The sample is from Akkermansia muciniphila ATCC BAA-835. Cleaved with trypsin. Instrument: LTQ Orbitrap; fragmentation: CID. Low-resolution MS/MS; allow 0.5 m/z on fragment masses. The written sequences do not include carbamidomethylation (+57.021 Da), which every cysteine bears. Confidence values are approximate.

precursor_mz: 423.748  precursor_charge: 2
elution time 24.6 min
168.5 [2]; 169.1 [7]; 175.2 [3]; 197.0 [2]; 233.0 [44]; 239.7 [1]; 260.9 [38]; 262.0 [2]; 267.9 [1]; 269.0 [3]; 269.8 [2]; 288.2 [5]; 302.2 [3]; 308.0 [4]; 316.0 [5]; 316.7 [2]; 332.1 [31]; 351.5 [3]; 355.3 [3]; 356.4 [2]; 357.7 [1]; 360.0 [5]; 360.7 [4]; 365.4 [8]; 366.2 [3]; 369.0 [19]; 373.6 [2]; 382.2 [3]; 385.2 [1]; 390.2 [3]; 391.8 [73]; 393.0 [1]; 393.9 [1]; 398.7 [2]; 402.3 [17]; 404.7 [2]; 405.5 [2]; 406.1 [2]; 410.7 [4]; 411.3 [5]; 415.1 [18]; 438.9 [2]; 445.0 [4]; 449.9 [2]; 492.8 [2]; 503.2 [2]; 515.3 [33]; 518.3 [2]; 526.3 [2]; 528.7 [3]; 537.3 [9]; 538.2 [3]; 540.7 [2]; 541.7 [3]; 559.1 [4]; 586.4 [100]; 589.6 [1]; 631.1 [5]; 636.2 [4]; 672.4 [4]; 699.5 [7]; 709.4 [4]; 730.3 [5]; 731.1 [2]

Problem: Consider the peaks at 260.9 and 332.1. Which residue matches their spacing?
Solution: The distance between the peaks is 71.2, which fits the residue mass of alanine (A), 71.0.

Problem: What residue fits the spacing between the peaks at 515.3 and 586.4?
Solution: With a residue mass of 71.0, alanine (A) matches the gap of 71.1.

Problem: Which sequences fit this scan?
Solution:
1. M(ox)IALNIR	99%

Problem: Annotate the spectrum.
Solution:
* 175.2 = y1
* 233.0 = a2
* 260.9 = b2
* 288.2 = y2
* 332.1 = b3
* 402.3 = y3
* 415.1 = p-H2O++
* 515.3 = y4
* 559.1 = b5
* 586.4 = y5
* 672.4 = b6
* 699.5 = y6